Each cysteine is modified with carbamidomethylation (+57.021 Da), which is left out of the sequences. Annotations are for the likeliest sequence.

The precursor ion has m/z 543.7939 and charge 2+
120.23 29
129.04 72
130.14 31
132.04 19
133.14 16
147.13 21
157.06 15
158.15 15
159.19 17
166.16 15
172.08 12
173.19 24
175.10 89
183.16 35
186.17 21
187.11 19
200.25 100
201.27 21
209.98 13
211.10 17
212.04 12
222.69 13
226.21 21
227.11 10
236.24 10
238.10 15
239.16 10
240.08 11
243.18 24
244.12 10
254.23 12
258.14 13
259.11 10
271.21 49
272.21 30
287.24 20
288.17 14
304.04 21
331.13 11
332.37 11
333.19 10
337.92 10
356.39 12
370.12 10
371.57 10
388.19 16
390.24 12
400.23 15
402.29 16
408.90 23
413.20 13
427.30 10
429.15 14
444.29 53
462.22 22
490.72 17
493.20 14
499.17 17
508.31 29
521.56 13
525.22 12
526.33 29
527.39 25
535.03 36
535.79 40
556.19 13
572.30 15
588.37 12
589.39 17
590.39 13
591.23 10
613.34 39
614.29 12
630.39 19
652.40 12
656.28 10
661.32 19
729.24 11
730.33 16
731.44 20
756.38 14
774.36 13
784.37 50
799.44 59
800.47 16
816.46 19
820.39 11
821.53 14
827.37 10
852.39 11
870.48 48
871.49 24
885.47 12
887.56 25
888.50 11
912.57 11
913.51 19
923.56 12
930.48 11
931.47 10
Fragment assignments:
158.15 → y1-NH3
159.19 → imm(W)
172.08 → a2
175.10 → y1
183.16 → b2-NH3
200.25 → b2
243.18 → a3
254.23 → b3-NH3
271.21 → b3
427.30 → y3-NH3
444.29 → y3 or y7 2+
535.03 → parent-H2O 2+
630.39 → y5
799.44 → b7
800.47 → b7 isotope
816.46 → y6
870.48 → y7-NH3
871.49 → y7-NH3 isotope
887.56 → y7
888.50 → y7 isotope
912.57 → b8
Proposed sequence: AQAWGERLR [99%]
Monoisotopic mass: 1085.5730 Da; Precursor error: +0.2 ppm; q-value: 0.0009; Protein's organism: Homo sapiens; Neutral mass: 1085.573 Da; Order taken from the database: A1-Q2, G5-R7

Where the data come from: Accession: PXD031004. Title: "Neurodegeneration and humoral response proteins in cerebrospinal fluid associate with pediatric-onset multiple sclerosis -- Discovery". Biological source: Homo sapiens. Proteins were proteolysed with trypsin. Acquisition was done on Orbitrap Fusion. Low-resolution MS/MS; allow 0.5 m/z on fragment masses.